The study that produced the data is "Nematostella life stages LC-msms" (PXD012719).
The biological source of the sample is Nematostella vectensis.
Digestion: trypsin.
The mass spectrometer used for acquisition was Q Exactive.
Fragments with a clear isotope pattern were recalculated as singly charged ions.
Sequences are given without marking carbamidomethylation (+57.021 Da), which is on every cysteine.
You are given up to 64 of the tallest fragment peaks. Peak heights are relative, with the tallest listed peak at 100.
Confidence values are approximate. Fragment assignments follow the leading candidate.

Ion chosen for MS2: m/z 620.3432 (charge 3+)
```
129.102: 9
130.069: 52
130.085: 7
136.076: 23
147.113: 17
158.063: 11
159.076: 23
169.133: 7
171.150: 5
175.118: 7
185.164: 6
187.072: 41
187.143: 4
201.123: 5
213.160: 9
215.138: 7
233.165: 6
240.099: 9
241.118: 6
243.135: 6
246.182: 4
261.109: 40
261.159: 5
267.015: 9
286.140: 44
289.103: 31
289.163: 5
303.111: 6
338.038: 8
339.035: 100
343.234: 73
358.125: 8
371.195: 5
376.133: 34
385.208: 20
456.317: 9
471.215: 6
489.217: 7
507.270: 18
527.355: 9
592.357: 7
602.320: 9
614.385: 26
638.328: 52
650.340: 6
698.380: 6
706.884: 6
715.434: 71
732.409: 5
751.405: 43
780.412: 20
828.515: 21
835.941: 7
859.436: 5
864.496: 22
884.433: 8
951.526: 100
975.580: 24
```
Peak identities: {"y1": 147.113, "y2": 246.182, "y3": 343.234, "y4": 456.317, "y5": 527.355, "y6": 614.385, "y7": 715.434, "y8": 828.515, "y9": 975.580, "b2": 187.072, "b3": 286.140, "b4": 385.208, "b8": 884.433, "y1-H2O": 129.102, "y1-NH3": 130.085, "a2": 159.076, "internal IEQ": 371.195}
Putative IDs: {"DAVVIEQEFLTSALPVK": "very high"}
Error: -0.5 ppm; Explained intensity: 36%; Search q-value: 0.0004; Precursor neutral mass: 1858.008 Da